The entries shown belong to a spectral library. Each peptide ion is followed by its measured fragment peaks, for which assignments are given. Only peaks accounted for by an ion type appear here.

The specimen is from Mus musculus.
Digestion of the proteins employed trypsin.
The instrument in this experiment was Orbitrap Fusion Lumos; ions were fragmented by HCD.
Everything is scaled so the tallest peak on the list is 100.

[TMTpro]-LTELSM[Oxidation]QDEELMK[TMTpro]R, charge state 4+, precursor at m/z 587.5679
102.055 9 Imm-E
175.119 12 y1
235.075 6 int. SM[Oxidation]
305.213 7 tag ion
418.299 26 b1
426.276 9 y4^2
490.798 6 y5^2
501.336 18 b2-18
519.346 22 b2
555.319 24 y6^2
612.833 30 y7^2
620.394 10 a3
630.378 7 b3-18
648.389 100 b3
667.857 11 y8-18^2
668.350 31 y8-17^2
676.862 39 y8^2
718.380 14 y9-64^2
750.380 14 y9^2
761.473 23 b4
761.897 34 y10-64^2
793.896 16 y10^2
830.496 13 b5-18
848.505 10 b5
Reliability: 0.99

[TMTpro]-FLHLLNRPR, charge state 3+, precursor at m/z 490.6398
110.071 82 Imm-H
175.119 14 y1
223.156 10 int. LH-28
251.151 15 int. LH
272.172 26 y2
305.215 8 tag ion
351.717 44 b3^2
384.746 9 y6^2
444.762 12 y7-17^2
452.283 47 b1
453.276 16 y7^2
484.964 16 p-17^3
509.818 10 y8^2
525.290 20 y4-17
537.373 8 a2
542.318 11 y4
565.368 100 b2
638.374 45 y5-17
655.397 43 y5
702.427 13 b3
751.459 39 y6-17
768.485 22 y6
888.518 22 y7-17
905.545 14 y7
1001.602 11 y8-17
Reliability: 0.99

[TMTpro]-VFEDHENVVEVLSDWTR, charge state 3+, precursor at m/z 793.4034
110.071 61 Imm-H
175.119 19 y1
404.285 21 b1
462.247 51 y3
466.743 37 b5^2
531.265 55 b6^2
588.289 100 b7^2
795.421 80 b4
1005.503 53 y8
1104.561 48 y9
Reliability: 0.99

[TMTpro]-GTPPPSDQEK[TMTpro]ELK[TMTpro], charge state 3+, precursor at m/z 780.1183
305.215 34 tag ion
362.236 48 b1
435.289 26 a2
445.273 16 b2-18
451.321 69 y1
463.284 100 b2
494.225 13 int. PPPSD
564.404 25 y2
691.931 16 y6^2
693.448 18 y3
841.480 16 b6
890.011 33 y10^2
938.537 50 y11^2
939.035 74 y11^2 M+1
956.498 11 b7
Reliability: 0.99